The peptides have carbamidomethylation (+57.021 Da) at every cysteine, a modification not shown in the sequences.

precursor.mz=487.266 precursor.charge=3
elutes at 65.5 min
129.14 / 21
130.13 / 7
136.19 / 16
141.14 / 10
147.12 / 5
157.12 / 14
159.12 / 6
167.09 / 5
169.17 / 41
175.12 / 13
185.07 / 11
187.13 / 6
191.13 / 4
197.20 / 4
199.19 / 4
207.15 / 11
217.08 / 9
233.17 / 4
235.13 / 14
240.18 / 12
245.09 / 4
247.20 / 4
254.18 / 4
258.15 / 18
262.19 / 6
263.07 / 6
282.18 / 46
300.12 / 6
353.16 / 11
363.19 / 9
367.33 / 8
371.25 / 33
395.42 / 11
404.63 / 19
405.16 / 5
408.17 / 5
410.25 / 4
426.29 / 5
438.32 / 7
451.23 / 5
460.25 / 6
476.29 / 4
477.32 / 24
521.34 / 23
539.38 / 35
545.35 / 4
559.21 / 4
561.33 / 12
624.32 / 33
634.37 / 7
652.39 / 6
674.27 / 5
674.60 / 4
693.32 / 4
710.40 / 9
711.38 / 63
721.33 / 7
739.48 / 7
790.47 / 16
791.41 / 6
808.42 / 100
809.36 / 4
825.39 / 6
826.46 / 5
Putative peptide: EKPAIIPSFNTSR (near certain)
Elemental formula: C65H106N18O20
Explained intensity: 47%
From protein: Uncharacterized protein (AB1Y20_018303, A0AB34JRV2)
Observed mass: 1458.776 Da
Residues whose order the peaks leave open: E1-K2, P3-A4
Labelled peaks:
157.12	y1-H2O
175.12	y1
240.18	b2-H2O
258.15	b2
262.19	y2
363.19	y3
404.63	y7++
426.29	b4
460.25	y4-NH3
477.32	y4
521.34	b5-H2O
539.38	b5
624.32	y5
652.39	b6
693.32	y6-H2O
711.38	y6
808.42	y7
809.36	y7 13C

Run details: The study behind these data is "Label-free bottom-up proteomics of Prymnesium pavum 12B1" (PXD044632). The sample is from Prymnesium parvum. The sample: strain: 12B1; material: lyophilized cell pellet; extract: tryptic peptides (urea/SDS lysate). The proteins had been digested by trypsin. Mass spectrometer: Orbitrap Fusion. Fragmentation method: HCD. The fragment scans are low resolution (about ±0.5 m/z).